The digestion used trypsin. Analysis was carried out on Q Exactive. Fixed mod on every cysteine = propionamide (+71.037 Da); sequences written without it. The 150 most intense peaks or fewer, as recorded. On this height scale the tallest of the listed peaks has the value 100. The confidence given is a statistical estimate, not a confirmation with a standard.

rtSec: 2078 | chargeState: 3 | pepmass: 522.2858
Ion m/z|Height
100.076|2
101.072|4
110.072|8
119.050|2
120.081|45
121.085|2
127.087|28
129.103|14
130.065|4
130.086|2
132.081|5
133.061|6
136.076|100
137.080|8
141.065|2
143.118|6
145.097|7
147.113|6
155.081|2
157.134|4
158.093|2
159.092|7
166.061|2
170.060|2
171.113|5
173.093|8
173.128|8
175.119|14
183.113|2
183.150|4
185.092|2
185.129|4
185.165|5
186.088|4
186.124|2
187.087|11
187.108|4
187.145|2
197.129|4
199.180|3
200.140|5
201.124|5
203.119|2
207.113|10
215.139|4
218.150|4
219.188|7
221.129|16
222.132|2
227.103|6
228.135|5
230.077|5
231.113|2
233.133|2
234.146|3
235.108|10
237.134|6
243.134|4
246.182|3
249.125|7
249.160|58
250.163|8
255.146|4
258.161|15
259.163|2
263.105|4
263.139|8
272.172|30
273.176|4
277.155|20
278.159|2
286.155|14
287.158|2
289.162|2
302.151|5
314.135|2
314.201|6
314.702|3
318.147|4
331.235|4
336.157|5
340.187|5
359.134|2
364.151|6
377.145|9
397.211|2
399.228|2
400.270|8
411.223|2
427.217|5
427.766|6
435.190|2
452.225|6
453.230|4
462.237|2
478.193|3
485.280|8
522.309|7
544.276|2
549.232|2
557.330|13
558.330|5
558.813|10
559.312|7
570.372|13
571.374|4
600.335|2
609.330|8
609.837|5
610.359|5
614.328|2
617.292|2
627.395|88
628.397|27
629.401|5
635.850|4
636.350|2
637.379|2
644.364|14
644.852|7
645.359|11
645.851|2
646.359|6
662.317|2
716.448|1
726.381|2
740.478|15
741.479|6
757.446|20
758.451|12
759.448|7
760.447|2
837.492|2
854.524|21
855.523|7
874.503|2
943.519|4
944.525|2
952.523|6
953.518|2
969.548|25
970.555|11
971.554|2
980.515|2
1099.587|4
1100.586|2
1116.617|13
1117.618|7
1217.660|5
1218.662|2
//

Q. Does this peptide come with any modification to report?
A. No, none to report.

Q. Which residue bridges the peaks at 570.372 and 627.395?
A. The residue mass of glycine (G) is 57.021, which matches the gap of 57.023.

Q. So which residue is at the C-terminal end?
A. That is arginine (R).

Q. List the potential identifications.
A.
* IYATFDNIGGLKPR - high, 90%

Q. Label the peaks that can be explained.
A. 120.081 [Imm-F], 121.085 [Imm-F M+1], 136.076 [Imm-Y], 137.080 [Imm-Y M+1], 143.118 [IG-CO internal], 145.097 [AT-CO internal], 155.081 [AT-H2O internal], 158.093 [y(1)-NH3], 171.113 [IG internal], 173.093 [AT internal], 175.119 [y(1)], 200.140 [NI-CO internal], 207.113 [YA-CO internal], 221.129 [TF-CO internal], 222.132 [TF-CO internal M+1], 228.135 [NI internal], 230.077 [DN internal], 231.113 [TF-H2O internal], 235.108 [YA internal], 249.125 [TF internal], 249.160 [a(2)], 250.163 [a(2) M+1], 255.146 [y(2)-NH3], 263.105 [FD internal], 272.172 [y(2)], 273.176 [y(2) M+1], 277.155 [b(2)], 278.159 [b(2) M+1], 314.201 [y(6)++], 314.702 [y(6)++ M+1], 318.147 [YAT-H2O internal], 336.157 [YAT internal], 364.151 [TFD internal], 377.145 [FDN internal], 400.270 [y(3)], 427.766 [y(8)++], 435.190 [ATFD internal], 478.193 [TFDN internal], 485.280 [y(9)++], 558.813 [y(10)++], 559.312 [y(10)++ M+1], 570.372 [y(5)], 571.374 [y(5) M+1], 600.335 [y(11)-H2O++], 609.330 [y(11)++], 609.837 [y(11)++ M+1], 627.395 [y(6)], 628.397 [y(6) M+1], 629.401 [y(6) M+2], 635.850 [y(12)-H2O++], 636.350 [y(12)-H2O++ M+1], 644.852 [y(12)++], 645.359 [y(12)++ M+1], 726.381 [y(13)++], 740.478 [y(7)], 741.479 [y(7) M+1], 837.492 [y(8)-NH3], 854.524 [y(8)], 855.523 [y(8) M+1], 952.523 [y(9)-NH3], 953.518 [y(9)-NH3 M+1], 969.548 [y(9)], 970.555 [y(9) M+1], 971.554 [y(9) M+2], 1099.587 [y(10)-NH3], 1100.586 [y(10)-NH3 M+1], 1116.617 [y(10)], 1117.618 [y(10) M+1], 1217.660 [y(11)], 1218.662 [y(11) M+1]

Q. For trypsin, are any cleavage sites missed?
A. None were missed.